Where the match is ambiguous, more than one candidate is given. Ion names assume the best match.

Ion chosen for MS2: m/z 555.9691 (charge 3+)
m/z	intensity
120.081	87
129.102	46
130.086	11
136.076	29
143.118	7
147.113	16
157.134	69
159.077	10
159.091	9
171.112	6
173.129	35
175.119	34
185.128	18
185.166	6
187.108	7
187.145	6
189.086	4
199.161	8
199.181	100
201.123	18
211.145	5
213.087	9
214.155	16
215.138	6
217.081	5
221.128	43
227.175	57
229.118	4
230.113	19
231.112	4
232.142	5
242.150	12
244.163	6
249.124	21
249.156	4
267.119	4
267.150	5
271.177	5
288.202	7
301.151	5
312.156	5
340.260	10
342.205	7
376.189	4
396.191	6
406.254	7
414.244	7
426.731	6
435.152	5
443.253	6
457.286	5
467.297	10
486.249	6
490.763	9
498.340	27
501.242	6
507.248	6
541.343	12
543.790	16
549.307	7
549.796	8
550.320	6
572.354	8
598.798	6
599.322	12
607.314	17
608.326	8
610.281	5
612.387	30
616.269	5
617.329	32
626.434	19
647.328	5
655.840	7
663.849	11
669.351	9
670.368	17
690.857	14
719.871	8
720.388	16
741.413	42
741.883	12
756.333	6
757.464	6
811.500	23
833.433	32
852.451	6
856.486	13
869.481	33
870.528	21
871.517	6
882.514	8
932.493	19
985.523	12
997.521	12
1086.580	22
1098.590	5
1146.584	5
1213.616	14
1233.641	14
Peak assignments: 175.119 y1 +R, 288.202 y2 +L, 498.340 y4 +PL, 626.434 y5 +K, 856.486 y7 +DD, 985.523 y8 +E, 1086.580 y9 +T, 543.790 y9^2, 1233.641 y10 +F, 617.329 y10^2, 690.857 y11^2 +F, 185.128 b2 +AI, 271.177 y2-NH3, 608.326 y10-H2O^2, 157.134 a2, 396.191 internal-TFF, 120.081 imm. F
Candidate peptides:
- AITFFTEDDKPLLR, probability 0.99
Formula: C77H120N18O23
Calculated monoisotopic mass: 1664.8774 Da
Error: +4.9 ppm
Share of listed intensity explained: 27%
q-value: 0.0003
Source protein: Probable ATP-dependent RNA helicase DDX52 (DDX52, Q9Y2R4)
Position in protein: 512-525
Taxon: Homo sapiens
Residues the ladder does not order: A1-I2, P11-L12

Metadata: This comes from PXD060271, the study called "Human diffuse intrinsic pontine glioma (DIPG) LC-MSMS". The sample was obtained from Homo sapiens. Whole cell lysates pulled down with anti-Flag affinity gel; eluates run on SDS-PAGE, Coomassie-stained, all bands excised and in-gel digested; LC-MS/MS on Q Exactive HF; proteins searched against human UniProt at 1% FDR. The digest was prepared with trypsin. Spectra were recorded on Q Exactive HF using HCD fragmentation.